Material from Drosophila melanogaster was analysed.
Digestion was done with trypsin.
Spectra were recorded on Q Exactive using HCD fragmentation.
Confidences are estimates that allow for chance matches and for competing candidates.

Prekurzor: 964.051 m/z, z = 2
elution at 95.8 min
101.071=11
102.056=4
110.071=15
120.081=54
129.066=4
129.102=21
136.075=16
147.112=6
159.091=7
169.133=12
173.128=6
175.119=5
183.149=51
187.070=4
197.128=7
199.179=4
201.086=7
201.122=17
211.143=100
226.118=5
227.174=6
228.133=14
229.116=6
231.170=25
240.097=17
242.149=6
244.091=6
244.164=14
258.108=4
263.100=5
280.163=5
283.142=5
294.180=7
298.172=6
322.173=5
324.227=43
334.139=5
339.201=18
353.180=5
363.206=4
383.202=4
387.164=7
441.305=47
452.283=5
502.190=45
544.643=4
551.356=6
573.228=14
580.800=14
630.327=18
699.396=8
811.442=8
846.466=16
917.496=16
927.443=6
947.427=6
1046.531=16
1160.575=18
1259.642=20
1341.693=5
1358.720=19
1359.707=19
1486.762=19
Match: KGAITDIFAENVVQPLLV
Assignment confidence: 99%
Modifications: none | Chemical formula: C89H147N21O26 | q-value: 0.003 | Species: Drosophila melanogaster | Cleavage: one end was not made by the enzyme
Fragment ions:
ion	m/z
y2	231.170
y4	441.305
b7	699.396
b8	846.466
b9	917.496
b10	1046.531
b11	1160.575
b11 2+	580.800
b12	1259.642
b12 2+	630.327
b13	1358.720
b14	1486.762
b13-NH3	1341.693
internal-GAI	242.149
internal-PLL	324.227
internal-QPL	339.201
internal-QPLL	452.283
immonium Q	101.071
immonium F	120.081